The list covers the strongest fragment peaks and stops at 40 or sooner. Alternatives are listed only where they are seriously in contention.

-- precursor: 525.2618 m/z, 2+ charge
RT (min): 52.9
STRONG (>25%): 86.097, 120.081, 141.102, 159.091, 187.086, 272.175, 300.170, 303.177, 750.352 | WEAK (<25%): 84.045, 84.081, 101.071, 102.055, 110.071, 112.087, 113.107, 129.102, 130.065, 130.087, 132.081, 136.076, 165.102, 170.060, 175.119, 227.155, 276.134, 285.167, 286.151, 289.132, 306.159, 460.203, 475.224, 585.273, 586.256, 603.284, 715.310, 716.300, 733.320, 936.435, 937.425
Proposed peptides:
1. LWFQGDQR - 99%
Modified residues: none; Elemental formula: C48H68N14O13; Precursor mass error: +0.0 ppm; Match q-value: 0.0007; Observed mass: 1048.509 Da
Peak identities:
imm Q-NH3: 84.045
imm L/I: 86.097
imm Q: 101.071
imm R-NH3: 112.087
imm F: 120.081
imm W: 159.091
y1: 175.119
a2: 272.175
FQ internal: 276.134
y2-H2O: 285.167
y2-NH3: 286.151
b2: 300.170
y2: 303.177
y7-NH3(2+): 460.203
y4: 475.224
y5-H2O: 585.273
y5-NH3: 586.256
y5: 603.284
y6-NH3: 733.320
y6: 750.352
y7: 936.435

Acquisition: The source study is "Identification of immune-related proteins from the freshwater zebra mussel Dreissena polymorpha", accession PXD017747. The biological source of the sample is Dreissena polymorpha. Proteolytic enzyme: trypsin. Spectra were acquired on Q Exactive HF.